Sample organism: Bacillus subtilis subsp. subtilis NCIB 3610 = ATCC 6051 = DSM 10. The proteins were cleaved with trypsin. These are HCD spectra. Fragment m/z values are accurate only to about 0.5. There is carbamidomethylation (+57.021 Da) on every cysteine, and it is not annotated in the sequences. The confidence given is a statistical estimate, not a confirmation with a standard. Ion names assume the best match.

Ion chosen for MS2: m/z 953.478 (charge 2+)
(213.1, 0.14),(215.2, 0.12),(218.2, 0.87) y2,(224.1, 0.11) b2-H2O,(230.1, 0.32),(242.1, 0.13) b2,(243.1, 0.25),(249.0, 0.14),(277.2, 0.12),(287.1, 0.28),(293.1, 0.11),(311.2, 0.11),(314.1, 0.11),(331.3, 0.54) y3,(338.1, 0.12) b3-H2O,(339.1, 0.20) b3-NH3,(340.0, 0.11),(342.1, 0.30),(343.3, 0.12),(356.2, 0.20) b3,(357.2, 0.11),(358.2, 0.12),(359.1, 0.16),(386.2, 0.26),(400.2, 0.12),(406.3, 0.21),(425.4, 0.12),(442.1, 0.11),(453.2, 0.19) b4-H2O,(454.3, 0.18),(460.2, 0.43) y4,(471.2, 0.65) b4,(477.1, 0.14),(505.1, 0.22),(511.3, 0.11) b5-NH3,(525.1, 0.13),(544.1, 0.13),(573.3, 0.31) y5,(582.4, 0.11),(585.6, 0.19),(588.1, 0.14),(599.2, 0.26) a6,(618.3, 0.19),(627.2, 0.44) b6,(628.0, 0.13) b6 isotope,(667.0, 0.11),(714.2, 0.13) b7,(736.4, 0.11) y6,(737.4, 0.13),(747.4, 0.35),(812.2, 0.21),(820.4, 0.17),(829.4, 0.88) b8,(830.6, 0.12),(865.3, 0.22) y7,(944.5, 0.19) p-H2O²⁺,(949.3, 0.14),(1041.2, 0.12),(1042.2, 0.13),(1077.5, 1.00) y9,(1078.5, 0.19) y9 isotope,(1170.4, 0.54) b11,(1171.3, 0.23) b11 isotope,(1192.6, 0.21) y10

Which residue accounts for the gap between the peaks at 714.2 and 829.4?
A gap of 115.2 fits aspartate (D), residue mass 115.0.

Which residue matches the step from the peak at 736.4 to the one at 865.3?
Gap 128.9: glutamate (E), residue mass 129.0.

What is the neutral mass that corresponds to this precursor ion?
1904.941 Da, found by subtracting 1.00728 from the m/z and multiplying the difference by 2.

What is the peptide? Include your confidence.
KLNDGVSDPDEYLEIAK
Match confidence: secure, 99%

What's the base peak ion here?
For m/z 1077.5, the assignment is y9: the last 9 residues (PDEYLEIAK), charge 1+.

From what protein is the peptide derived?
Toxin YokI (yokI, O31998), residues 247 to 263 (shared; other genes: 2).